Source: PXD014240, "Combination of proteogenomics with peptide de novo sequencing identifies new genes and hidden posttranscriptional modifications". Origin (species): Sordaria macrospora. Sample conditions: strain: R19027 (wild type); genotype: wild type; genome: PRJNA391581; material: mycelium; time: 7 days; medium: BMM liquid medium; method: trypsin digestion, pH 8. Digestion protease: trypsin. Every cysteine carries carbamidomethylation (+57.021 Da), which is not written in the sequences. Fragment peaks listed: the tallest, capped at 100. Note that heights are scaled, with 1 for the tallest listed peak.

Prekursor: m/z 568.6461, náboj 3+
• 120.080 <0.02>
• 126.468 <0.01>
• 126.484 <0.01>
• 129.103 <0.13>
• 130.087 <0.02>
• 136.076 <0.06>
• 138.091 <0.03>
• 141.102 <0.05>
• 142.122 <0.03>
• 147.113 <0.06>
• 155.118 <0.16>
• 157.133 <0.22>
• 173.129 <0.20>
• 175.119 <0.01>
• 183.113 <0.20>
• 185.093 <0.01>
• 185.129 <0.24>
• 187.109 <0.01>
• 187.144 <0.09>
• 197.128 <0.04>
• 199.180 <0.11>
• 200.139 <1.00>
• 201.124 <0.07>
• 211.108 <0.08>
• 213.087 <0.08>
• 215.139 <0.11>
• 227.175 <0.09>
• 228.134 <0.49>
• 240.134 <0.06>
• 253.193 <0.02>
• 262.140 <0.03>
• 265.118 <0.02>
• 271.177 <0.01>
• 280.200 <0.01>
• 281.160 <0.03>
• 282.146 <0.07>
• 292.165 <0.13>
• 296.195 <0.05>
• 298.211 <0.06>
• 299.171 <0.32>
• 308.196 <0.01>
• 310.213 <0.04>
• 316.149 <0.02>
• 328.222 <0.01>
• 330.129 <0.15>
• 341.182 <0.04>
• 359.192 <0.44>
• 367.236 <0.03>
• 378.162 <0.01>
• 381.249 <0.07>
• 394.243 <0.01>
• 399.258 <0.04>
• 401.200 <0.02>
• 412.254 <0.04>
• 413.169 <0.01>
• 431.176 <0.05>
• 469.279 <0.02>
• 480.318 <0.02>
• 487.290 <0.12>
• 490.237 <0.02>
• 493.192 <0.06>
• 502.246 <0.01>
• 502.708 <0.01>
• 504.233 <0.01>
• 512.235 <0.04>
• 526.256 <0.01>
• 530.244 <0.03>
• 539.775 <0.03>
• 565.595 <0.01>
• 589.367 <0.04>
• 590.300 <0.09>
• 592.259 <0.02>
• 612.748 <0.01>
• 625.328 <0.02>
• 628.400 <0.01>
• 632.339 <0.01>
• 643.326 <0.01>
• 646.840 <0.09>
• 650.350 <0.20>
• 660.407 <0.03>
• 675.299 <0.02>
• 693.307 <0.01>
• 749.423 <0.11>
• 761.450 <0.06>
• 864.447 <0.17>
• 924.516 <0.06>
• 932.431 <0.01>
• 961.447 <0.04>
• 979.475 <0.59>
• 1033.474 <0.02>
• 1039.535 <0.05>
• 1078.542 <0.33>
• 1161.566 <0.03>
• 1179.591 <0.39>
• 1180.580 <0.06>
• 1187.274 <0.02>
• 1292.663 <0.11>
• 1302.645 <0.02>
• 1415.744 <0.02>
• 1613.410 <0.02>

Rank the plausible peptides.
NLAILTVDDVYKPDK [almost certain, 99%]

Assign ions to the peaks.
y_1 = 147.113, y_2 = 262.140, y_3 = 359.192, y_4 = 487.290, y_5 = 650.350, y_6 = 749.423, y_7 = 864.447, y_8 = 979.475, y_8(2+) = 490.237, y_9 = 1078.542, y_9(2+) = 539.775, y_10 = 1179.591, y_10(2+) = 590.300, y_11 = 1292.663, y_11(2+) = 646.840, b_2 = 228.134, b_3 = 299.171, b_4 = 412.254, y_1-H2O = 129.103, y_1-NH3 = 130.087, y_3-H2O = 341.182, y_4-H2O = 469.279, y_5-H2O = 632.339, b_2-NH3 = 211.108, b_3-H2O = 281.160, b_3-NH3 = 282.146, b_4-H2O = 394.243, a_2 = 200.139, a_3 = 271.177, int. LA-CO = 157.133, int. TV-CO = 173.129, int. TV-H2O = 183.113, int. PD-CO = 185.093, int. LA = 185.129, int. LT-CO = 187.144, int. LT-H2O = 197.128, int. IL-CO = 199.180, int. TV = 201.124, int. PD = 213.087, int. LT = 215.139, int. IL = 227.175, int. YK = 292.165, int. LAI = 298.211, int. ILT-H2O = 310.213, int. TVD = 316.149, int. ILT = 328.222, int. VDD = 330.129, int. AILT = 399.258, int. TVDD = 431.176, int. DDVY = 493.192, Y immonium = 136.076

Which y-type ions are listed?
y1, y2, y3, y4, y5, y6, y7, y8, y9, y10 and y11.